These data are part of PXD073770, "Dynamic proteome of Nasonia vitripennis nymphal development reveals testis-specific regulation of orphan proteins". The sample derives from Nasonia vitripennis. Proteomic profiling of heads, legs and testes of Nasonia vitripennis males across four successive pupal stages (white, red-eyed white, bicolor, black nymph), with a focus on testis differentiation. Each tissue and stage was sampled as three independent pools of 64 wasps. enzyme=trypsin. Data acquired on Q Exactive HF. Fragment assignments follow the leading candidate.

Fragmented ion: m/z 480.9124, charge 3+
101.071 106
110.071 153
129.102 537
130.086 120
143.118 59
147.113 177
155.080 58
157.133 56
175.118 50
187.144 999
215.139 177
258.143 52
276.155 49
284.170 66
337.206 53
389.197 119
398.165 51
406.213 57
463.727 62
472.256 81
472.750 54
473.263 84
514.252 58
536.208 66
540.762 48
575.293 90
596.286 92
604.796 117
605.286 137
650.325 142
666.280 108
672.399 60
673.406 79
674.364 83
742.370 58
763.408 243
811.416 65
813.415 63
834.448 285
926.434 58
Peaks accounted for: 147.113 y1 +K, 284.170 y2 +H, 575.293 y4 +YQ, 674.364 y5 +V, 811.416 y6 +H, 406.213 y6²⁺, 926.434 y7 +N(deam), 463.727 y7²⁺, 514.252 y8²⁺ +T, 215.139 b2 +TI, 129.102 y1-H2O, 130.086 y1-NH3, 540.762 y9-H2O²⁺, 604.796 y10-H2O²⁺, 605.286 y10-NH3²⁺, 187.144 a2, 101.071 imm. Q, 110.071 imm. H
Match: TIQATN(deam)HVYQHK
Estimated confidence: confident, 99%
Modifications: deamidation on N6
Precursor error: -0.2 ppm
Cleavages seen: 8 of 11
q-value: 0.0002
From protein: Bleomycin hydrolase (100117484, A0A7M7H9Q7)
Organism: Nasonia vitripennis
Observed mass: 1439.715 Da